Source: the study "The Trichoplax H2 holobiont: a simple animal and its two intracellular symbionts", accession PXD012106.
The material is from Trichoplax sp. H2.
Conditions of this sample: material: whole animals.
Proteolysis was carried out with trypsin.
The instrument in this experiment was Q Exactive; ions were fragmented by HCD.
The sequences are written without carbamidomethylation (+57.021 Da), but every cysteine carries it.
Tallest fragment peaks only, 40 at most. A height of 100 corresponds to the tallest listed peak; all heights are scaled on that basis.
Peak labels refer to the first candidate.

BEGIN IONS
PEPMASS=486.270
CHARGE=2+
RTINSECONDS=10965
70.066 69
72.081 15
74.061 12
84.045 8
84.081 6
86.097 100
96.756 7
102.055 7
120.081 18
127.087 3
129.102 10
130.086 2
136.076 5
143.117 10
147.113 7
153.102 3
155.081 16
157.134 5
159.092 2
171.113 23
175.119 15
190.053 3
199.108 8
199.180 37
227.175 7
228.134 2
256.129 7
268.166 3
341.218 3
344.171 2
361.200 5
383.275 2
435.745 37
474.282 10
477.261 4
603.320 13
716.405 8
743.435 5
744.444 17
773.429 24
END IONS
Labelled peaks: 86.097 imm(L/I), 70.066 imm(P), 435.745 y7++, 773.429 y6+, 171.113 a2+, 155.081 PG internal, 175.119 y1+, 603.320 y4+, 74.061 a1+, 474.282 y3+, 199.108 b2+, 84.045 imm(E-H2O), 716.405 y5+, 102.055 imm(E), 256.129 b3+, 361.200 y2+, 477.261 prec-H2O++, 268.166 PGL internal, 127.087 PG-CO internal, 344.171 y2-NH3+, 159.092 imm(W), 228.134 a3+
Best hit: TPGLEIWR - 99%
Chemical formula: C45H70N12O12
Matched intensity: 70%
Backbone bonds with an ion: 7 of 7
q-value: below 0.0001
Order taken from the database: none